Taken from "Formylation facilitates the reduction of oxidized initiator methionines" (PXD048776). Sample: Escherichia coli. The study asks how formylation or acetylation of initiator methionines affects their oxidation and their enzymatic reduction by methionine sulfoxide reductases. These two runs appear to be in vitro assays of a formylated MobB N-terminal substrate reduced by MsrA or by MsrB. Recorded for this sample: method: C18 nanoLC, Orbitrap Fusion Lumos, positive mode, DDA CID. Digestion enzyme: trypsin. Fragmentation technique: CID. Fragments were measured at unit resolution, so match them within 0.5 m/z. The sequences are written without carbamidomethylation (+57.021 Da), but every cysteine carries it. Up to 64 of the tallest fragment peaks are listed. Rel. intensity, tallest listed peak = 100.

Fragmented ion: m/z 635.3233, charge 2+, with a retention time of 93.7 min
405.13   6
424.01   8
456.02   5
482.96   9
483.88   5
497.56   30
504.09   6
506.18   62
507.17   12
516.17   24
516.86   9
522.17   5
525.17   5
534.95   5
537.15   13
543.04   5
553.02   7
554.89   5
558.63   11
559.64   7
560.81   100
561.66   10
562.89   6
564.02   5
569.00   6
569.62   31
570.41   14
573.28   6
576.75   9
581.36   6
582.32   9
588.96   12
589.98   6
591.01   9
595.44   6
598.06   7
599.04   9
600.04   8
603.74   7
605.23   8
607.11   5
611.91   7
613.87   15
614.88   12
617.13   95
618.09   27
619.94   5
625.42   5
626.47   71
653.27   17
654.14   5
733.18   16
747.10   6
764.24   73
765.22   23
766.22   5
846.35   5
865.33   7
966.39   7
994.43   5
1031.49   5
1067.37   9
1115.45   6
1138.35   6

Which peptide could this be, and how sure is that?
M(ox)LNELFTTTAI
Estimated probability: 0.99

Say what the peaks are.
405.13	y4
504.09	b4
506.18	y5
507.17	y5 isotope
617.13	b5
618.09	b5 isotope
626.47	prec-H2O 2+
653.27	y6
654.14	y6 isotope
764.24	b6
765.22	b6 isotope
865.33	b7
966.39	b8
1067.37	b9
1138.35	b10

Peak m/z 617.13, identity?
mz=617.13; ion=b5; description=the first 5 residues (MLNEL), charge 1+

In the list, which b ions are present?
b4, b5, b6, b7, b8, b9 and b10.

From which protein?
dTDP-4-dehydrorhamnose reductase (rfbD, P37760), residues 289 to 299.